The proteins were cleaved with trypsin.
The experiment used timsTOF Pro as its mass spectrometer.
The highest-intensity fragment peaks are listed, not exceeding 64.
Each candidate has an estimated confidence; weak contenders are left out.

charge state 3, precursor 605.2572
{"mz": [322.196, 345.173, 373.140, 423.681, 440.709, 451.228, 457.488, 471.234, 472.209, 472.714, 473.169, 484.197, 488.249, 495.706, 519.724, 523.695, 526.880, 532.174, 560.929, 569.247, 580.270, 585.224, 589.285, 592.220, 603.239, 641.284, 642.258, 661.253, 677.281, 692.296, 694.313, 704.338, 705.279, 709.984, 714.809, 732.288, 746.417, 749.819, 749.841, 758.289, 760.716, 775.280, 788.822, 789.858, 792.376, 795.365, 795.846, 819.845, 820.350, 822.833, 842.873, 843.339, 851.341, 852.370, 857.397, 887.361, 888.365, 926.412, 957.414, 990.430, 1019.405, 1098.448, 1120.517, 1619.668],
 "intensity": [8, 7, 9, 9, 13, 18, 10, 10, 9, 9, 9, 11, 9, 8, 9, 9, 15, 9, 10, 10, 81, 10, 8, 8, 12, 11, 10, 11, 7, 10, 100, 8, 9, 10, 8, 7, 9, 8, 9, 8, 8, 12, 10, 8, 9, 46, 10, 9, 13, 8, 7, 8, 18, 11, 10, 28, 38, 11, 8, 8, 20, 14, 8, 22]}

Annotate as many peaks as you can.
y3 451.228
y4 580.270
y5 694.313
y6 795.365
y9 1098.448
b5 569.247
b8 888.365
b9 1019.405
y5-NH3 677.281

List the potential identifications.
- LGM(ox)NHFGDMTNEEFR - very strong, 99%

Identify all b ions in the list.
b5, b8 and b9.

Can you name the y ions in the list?
y3, y4, y5, y6 and y9.